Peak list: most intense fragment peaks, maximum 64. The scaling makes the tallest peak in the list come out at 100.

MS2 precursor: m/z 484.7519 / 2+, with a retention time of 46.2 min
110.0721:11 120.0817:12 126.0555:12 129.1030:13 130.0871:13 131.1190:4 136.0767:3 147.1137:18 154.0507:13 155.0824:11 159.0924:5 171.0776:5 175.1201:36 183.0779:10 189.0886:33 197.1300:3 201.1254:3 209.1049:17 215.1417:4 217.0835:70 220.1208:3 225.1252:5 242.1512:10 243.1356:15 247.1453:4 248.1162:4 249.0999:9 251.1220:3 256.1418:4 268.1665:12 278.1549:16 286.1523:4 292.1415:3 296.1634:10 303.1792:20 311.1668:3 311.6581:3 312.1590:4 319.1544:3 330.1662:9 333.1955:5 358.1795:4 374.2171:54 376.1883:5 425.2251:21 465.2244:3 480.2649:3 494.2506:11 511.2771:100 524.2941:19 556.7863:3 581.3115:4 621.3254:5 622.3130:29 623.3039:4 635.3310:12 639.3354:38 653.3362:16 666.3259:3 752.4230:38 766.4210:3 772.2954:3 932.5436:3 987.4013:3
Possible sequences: {"SELQHAQR": "99%"}
Modifications: none
Chemical formula: C39H65N15O14
Theoretical neutral mass: 967.4835 Da
Mass error: +5.9 ppm
Share of listed intensity explained: 63%
Bonds covered: 6 of 7
Protein match: Guanylate-binding protein 5 (GBP5, Q96PP8)
Neutral mass: 967.489 Da
Identified fragments: y4 = 511.2771; b2 = 217.0835; y3 = 374.2171; y6 = 752.4230; y5 = 639.3354; y1 = 175.1201; a2 = 189.0886; y5-NH3 = 622.3130; y2 = 303.1792; HA internal = 209.1049; EL internal = 243.1356; y4-NH3 = 494.2506; immonium H = 110.0721; LQ internal = 242.1512; b3 = 330.1662; EL-H2O internal = 225.1252; b3-H2O = 312.1590; y2-NH3 = 286.1523; y4^2 = 256.1418; EL-CO internal = 215.1417; y5-NH3^2 = 311.6581; b6 = 666.3259; QHAQ internal = 465.2244

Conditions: The specimen is from Homo sapiens. Spectra were acquired by HCD fragmentation.